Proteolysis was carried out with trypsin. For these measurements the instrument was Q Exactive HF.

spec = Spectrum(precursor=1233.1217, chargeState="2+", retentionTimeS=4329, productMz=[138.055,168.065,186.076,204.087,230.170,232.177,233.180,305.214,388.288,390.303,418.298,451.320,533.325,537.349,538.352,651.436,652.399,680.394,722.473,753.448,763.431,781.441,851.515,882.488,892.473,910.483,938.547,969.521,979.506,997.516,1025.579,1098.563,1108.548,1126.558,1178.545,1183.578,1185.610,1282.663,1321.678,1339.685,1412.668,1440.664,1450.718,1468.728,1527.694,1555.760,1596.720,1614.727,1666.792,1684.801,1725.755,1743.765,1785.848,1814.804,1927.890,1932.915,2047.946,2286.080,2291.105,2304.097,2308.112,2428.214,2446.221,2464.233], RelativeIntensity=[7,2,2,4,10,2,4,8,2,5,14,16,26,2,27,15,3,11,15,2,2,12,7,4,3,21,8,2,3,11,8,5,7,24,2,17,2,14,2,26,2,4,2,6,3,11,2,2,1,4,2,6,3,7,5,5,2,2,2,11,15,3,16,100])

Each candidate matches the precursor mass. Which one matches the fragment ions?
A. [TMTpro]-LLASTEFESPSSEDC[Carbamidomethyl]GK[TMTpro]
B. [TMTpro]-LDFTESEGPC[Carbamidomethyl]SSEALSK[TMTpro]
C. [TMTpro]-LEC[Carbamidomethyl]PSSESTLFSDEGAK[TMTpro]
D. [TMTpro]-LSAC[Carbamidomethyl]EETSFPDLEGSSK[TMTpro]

[TMTpro]-LDFTESEGPC[Carbamidomethyl]SSEALSK[TMTpro], listed as B. Matched ions (b and y): 5 for A, 30 for B, 5 for C and 5 for D.

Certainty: 0.99
Annotated peaks:
| m/z | ion |
|---|---|
| 451.320 | y1 |
| 538.352 | y2 |
| 651.436 | y3 |
| 722.473 | y4 |
| 851.515 | y5 |
| 938.547 | y6 |
| 1025.579 | y7 |
| 1185.610 | y8 |
| 1282.663 | y9 |
| 1339.685 | y10 |
| 1468.728 | y11 |
| 1555.760 | y12 |
| 1684.801 | y13 |
| 1785.848 | y14 |
| 1932.915 | y15 |
| 2047.946 | y16 |
| 418.298 | b1 |
| 533.325 | b2 |
| 680.394 | b3 |
| 781.441 | b4 |
| 910.483 | b5 |
| 997.516 | b6 |
| 1126.558 | b7 |
| 1183.578 | b8 |
| 1440.664 | b10 |
| 1527.694 | b11 |
| 1614.727 | b12 |
| 1743.765 | b13 |
| 1814.804 | b14 |
| 1927.890 | b15 |
| 1321.678 | y10-H2O |
| 1450.718 | y11-H2O |
| 1666.792 | y13-H2O |
| 763.431 | b4-H2O |
| 892.473 | b5-H2O |
| 979.506 | b6-H2O |
| 1108.548 | b7-H2O |
| 1596.720 | b12-H2O |
| 1725.755 | b13-H2O |
| 390.303 | a1 |
| 652.399 | a3 |
| 753.448 | a4 |
| 882.488 | a5 |
| 969.521 | a6 |
| 1098.563 | a7 |
| 1412.668 | a10 |
| 305.214 | tag ion |